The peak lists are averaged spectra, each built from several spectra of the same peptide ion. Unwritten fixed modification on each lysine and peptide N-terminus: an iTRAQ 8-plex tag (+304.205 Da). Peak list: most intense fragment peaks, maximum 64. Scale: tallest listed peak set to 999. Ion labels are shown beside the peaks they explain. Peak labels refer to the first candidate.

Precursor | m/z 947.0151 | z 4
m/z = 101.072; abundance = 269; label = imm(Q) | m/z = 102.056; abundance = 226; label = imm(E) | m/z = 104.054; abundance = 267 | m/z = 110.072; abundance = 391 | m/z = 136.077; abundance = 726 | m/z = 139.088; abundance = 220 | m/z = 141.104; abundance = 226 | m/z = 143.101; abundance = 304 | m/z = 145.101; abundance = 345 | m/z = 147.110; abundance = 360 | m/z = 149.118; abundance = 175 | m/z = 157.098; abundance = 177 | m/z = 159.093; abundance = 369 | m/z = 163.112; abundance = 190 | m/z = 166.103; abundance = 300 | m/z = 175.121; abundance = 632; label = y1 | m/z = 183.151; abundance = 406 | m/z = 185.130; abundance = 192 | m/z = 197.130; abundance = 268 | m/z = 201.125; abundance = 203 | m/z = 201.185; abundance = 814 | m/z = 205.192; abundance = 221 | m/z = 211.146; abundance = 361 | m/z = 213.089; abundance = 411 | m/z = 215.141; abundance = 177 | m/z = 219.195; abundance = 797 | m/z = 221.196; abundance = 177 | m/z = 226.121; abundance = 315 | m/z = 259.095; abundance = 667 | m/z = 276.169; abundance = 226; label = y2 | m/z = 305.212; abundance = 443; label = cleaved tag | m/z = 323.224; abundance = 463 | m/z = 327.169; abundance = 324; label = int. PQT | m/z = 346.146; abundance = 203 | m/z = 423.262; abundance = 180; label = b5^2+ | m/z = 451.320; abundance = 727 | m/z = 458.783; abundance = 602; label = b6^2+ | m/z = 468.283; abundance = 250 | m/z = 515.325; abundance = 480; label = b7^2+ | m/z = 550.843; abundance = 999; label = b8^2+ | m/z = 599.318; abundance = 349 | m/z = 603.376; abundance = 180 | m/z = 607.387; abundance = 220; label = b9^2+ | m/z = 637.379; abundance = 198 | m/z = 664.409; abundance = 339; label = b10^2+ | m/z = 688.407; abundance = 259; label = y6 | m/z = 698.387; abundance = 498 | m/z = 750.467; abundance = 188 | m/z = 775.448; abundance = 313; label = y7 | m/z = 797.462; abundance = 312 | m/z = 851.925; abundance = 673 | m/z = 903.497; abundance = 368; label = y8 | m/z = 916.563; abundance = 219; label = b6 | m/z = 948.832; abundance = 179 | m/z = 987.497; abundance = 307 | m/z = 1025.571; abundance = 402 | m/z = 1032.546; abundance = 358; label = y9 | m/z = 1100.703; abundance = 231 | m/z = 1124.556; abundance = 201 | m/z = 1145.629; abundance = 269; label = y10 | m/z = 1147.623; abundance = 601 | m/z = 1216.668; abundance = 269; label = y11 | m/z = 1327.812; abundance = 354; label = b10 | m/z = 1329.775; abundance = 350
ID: RAEIAAIALNPQTPDFN[Deamidated]NTILALEQSGELLTR (confidence 45%) / RAEIAAIALNPQTPDFNN[Deamidated]TILALEQSGELLTR (confidence 45%)
The peaks do not settle the modification site.

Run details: Source species: Escherichia coli. The fragmentation method was HCD.